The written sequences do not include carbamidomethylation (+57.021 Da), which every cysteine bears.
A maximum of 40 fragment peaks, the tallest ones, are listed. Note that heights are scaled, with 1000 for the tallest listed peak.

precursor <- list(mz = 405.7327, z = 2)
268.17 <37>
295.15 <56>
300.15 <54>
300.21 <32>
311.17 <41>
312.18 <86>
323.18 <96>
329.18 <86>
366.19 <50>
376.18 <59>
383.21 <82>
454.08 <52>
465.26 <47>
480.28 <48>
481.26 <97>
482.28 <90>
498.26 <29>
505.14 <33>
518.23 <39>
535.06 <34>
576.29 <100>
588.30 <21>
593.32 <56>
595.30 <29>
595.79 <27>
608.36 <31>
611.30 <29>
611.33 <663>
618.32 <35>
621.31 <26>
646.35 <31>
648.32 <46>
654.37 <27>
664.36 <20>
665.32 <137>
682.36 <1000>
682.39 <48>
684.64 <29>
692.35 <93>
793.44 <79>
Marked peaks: 312.18: y2 | 383.21: y3 | 482.28: y4 | 611.33: y5 | 682.36: y6 | 329.18: b3 | 295.15: y2-NH3 | 366.19: y3-NH3 | 465.26: y4-NH3
Candidate sequences:
- KAEVAHR: 0.99
Modified residues: none
Elemental formula: C34H59N13O10
Monoisotopic mass: 809.4508 Da
Precursor error: +0.1 ppm
Share of listed intensity explained: 59%
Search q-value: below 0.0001
Protein: Non-motile and phage-resistance protein (pleC, P37894)
Taxon: Caulobacter vibrioides
Order not shown by the fragments: H6-R7

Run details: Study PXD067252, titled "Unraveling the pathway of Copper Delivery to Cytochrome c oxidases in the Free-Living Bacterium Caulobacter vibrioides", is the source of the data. The sample comes from Caulobacter vibrioides NA1000. Experimental condition: strain: NA1000; material: whole cells. Proteins were cut into peptides with trypsin. For these measurements the instrument was timsTOF Pro.